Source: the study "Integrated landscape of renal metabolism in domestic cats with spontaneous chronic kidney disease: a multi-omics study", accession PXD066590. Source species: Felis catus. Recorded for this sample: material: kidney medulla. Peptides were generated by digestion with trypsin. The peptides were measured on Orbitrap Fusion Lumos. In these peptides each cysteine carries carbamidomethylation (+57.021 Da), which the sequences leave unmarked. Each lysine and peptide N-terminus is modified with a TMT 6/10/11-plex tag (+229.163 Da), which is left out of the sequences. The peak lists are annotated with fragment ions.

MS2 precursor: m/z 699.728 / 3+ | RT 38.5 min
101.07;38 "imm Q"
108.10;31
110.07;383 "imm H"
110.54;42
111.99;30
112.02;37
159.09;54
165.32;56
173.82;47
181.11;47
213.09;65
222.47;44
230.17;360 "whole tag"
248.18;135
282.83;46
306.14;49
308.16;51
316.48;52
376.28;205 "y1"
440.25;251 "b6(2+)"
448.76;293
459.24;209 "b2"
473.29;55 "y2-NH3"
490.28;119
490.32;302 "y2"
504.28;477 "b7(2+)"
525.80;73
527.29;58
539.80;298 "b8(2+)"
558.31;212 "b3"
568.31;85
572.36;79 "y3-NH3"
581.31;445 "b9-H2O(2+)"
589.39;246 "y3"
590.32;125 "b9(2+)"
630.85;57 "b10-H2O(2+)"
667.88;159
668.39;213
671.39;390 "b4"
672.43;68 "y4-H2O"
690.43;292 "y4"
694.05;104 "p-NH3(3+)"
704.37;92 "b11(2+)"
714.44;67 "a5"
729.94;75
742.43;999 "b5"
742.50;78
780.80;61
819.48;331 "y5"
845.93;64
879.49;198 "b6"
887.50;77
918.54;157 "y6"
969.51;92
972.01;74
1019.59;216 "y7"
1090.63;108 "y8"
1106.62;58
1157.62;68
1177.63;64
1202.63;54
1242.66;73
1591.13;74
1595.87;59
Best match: NDVLAHQATVETVNK [0.99]
PTMs: only the fixed ones; Intensity explained: 71%; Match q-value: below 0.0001; Protein match: Microtubule actin crosslinking factor 1 (MACF1, A0ABI8AGN4); Position in protein: 6401-6415; Precursor neutral mass: 2096.162 Da; Order not fixed by the main ion series: N1-D2